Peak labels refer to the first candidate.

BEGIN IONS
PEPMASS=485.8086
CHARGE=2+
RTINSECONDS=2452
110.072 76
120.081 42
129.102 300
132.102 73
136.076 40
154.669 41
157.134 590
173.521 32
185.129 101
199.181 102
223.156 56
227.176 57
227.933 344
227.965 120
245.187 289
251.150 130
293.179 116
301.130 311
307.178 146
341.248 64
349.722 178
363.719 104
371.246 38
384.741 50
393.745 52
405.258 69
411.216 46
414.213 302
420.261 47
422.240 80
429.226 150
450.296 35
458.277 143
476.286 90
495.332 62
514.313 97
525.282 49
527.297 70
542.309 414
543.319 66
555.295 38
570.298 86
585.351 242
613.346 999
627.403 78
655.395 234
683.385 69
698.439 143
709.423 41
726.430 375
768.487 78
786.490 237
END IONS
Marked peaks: [(132.10, "y1 +L"), (245.19, "y2 +L"), (495.33, "y4 +HI"), (786.49, "y6 +KY"), (393.75, "y6 2+"), (185.13, "b2 +AL"), (476.29, "b4 +KY"), (613.35, "b5 +H"), (307.18, "b5 2+"), (726.43, "b6 +I"), (363.72, "b6 2+"), (420.26, "b7 2+ +L"), (227.18, "y2-H2O"), (458.28, "b4-H2O"), (157.13, "a2"), (585.35, "a5"), (698.44, "a6"), (223.16, "int. HI-CO"), (251.15, "int. HI"), (301.13, "int. YH"), (414.21, "int. YHI"), (429.23, "int. KYH"), (527.30, "int. YHIL"), (542.31, "int. LKYH"), (110.07, "H immonium"), (136.08, "Y immonium")]
Suggested sequence: ALKYHILL (confidence 0.99)
Molecular formula: C48H79N11O10
Error: +1.6 ppm
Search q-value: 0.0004
Observed mass: 969.603 Da

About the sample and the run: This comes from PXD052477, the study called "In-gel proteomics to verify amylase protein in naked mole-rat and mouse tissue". Species listed for the study: Mus musculus and Heterocephalus glaber. Sample conditions: extract: in-gel tryptic digest. Digestion was done with trypsin. Spectra were acquired by HCD fragmentation; the instrument was Orbitrap Exploris 480.